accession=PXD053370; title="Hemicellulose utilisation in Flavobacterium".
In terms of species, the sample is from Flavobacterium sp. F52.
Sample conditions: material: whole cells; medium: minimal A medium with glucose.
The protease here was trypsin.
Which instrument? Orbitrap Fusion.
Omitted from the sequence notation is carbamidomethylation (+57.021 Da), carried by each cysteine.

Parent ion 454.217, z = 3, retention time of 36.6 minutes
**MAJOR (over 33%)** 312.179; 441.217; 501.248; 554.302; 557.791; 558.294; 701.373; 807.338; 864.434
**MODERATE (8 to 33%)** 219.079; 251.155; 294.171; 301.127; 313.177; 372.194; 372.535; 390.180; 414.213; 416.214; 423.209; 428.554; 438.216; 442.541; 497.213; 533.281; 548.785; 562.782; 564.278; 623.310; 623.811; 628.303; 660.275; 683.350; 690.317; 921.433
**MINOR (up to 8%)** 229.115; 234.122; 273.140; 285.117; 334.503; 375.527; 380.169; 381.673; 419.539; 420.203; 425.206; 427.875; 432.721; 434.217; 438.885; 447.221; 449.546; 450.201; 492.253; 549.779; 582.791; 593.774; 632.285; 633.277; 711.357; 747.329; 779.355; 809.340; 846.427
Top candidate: DMIHYFIEHR, probability 99%
Chemical formula: C62H89N17O16S
Calculated monoisotopic mass: 1359.6394 Da
Intensity explained: 68%
Backbone bonds with an ion: 9 of 9
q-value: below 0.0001
Neutral mass: 1359.629 Da
Labelled peaks: 441.217 = y3; 501.248 = y7²⁺; 864.434 = y6; 558.294 = y8²⁺ isotope; 554.302 = y4; 557.791 = y8²⁺; 701.373 = y5; 312.179 = y2; 807.338 = b6; 660.275 = b5; 414.213 = internal IHY; 301.127 = internal HY; 623.310 = y9²⁺; 497.213 = b4; 548.785 = y8-H2O²⁺; 219.079 = a2; 423.209 = y3-H2O; 372.194 = y8³⁺; 683.350 = y5-H2O; 779.355 = a6; 432.721 = y6²⁺; 334.503 = y7³⁺; 632.285 = a5; 846.427 = y6-H2O; 492.253 = y7-H2O²⁺; 593.774 = b9²⁺